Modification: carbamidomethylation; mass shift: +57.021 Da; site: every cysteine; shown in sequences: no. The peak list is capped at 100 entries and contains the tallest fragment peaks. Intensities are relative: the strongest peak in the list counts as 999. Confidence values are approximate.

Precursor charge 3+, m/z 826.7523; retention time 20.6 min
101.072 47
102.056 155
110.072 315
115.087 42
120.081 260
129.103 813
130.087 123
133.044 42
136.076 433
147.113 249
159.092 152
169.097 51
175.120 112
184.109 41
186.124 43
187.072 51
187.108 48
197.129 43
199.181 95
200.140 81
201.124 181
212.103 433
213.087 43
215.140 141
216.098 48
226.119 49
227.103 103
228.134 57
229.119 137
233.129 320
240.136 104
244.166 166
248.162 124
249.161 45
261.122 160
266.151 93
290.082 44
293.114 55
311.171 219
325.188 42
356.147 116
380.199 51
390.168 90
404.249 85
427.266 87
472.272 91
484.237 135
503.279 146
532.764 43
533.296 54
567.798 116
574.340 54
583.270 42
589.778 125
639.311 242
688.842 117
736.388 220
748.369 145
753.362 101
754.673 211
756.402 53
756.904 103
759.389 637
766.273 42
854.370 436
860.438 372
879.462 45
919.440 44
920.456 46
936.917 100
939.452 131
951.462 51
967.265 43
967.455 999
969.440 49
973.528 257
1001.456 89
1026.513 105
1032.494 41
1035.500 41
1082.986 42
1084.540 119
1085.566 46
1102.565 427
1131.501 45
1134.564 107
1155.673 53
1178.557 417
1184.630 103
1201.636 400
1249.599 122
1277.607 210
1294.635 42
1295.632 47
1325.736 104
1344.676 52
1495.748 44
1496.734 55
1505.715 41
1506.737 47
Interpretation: FREEYELPNVVELTPEEKEK, 99%
PTMs: none; Share of listed intensity explained: 62%; Bonds covered: 12 of 19; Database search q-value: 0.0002; Protein match: Osmiophilic body protein G377 (PF3D7_1250100, Q8I4T3); Location: 177-196; Stretches of unproven order: F1-E6, P15-E16, K18-E19
Assignments: {"102.056": "imm E", "120.081": "imm F", "129.103": "y1-H2O", "130.087": "y1-NH3", "136.076": "imm Y", "147.113": "y1", "184.109": "PN-CO internal", "197.129": "LT-H2O internal", "201.124": "VE-CO internal", "212.103": "PN internal", "215.140": "LT internal", "227.103": "PE internal", "229.119": "VE internal", "293.114": "EY internal", "311.171": "PNV internal", "325.188": "LPN internal", "356.147": "PEE internal", "380.199": "y6 2+", "404.249": "y3", "484.237": "b7 2+", "532.764": "b8 2+", "533.296": "y4", "589.778": "b9 2+", "639.311": "b10 2+", "688.842": "b11 2+", "753.362": "b12 2+", "756.402": "y13 2+", "759.389": "y6", "854.370": "b6", "860.438": "y7", "967.455": "b7", "973.528": "y8", "1084.540": "y9-H2O", "1102.565": "y9", "1178.557": "b9", "1201.636": "y10", "1277.607": "b10", "1505.715": "b12"}

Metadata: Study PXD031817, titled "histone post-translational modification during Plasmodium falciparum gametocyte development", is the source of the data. Sample source (organism): Plasmodium falciparum 3D7. Sample details: strain: 3D7; material: gametocytes; extract: acid-extracted histones, in-gel digest. The protease here was trypsin. MS used: Q Exactive Plus.